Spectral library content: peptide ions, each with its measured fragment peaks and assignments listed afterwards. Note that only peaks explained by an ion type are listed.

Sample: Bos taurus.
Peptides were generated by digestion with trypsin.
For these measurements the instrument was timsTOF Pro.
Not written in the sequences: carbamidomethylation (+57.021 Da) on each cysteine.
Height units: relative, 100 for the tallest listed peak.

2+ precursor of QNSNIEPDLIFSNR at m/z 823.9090
961.504	100.0 "y8"
1646.810	45.4 "prec"
540.238	40.5 "b5-NH3"
1090.546	33.9 "y9"
523.262	26.3 "y4"
427.152	19.4 "b4-NH3"
686.307	19.3 "b6"
1404.698	15.3 "y12"
444.183	9.7 "b4"
694.353	9.6 "y12-NH3²⁺"
669.277	8.8 "b6-NH3"
636.353	6.9 "y5"
1124.546	6.9 "b10"
376.194	6.8 "y3"
668.295	6.5 "b6-H2O"
749.423	6.2 "y6"
426.171	4.9 "b4-H2O"
557.270	4.6 "b5"
226.083	4.5 "b2-NH3"
243.107	3.6 "b2"
864.459	3.4 "y7"
202.082	3.3 "internal-NS"
How sure: very high

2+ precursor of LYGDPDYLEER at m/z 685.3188
921.428	100.0 "y7"
1093.476	48.4 "y9"
449.203	28.0 "b4"
249.160	23.8 "a2"
304.161	16.9 "y2"
546.292	13.7 "y4"
461.212	9.9 "y7²⁺"
1256.544	7.1 "y10"
328.113	6.0 "internal-DPD"
709.360	5.5 "y5"
How sure: very high